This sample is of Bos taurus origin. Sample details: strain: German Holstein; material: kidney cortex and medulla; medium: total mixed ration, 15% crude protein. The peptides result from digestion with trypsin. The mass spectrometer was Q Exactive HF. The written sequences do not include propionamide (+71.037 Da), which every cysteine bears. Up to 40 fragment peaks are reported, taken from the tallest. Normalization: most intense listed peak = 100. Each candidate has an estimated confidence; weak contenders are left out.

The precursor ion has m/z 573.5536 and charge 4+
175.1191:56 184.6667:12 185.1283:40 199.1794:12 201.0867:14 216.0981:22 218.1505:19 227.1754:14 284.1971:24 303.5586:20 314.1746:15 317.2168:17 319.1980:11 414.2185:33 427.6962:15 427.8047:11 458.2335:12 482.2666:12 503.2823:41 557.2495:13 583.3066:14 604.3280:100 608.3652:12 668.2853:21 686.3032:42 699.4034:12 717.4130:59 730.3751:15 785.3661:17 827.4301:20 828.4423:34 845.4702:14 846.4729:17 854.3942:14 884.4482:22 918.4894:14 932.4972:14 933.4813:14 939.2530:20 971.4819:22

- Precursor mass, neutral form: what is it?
  Using (m/z − 1.00728) × 4, the mass is 2290.185 Da.

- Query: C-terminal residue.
  Lysine, symbol K.

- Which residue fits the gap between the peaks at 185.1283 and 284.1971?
  The two peaks differ by 99.0688; this matches valine (V), residue mass 99.0684.

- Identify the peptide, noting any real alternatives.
  * ALVAIGTHDLDTLSGPFTYTAK [confident, 99%]

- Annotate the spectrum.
  - 604.3280: b12 2+
- 185.1283: b2
- 414.2185: y7 2+
- 284.1971: b3
- 884.4482: y8
- 971.4819: y9
- 827.4301: y7
- 218.1505: y2
- 730.3751: y6
- 583.3066: y5
- 482.2666: y4
- 319.1980: y3
Likely also present: QDLEAEVSQLTGEVAK [z=3] - y3 317.2168, y5 503.2823, b6 686.3032, y7 717.4130, b7 785.3661, y8 845.4702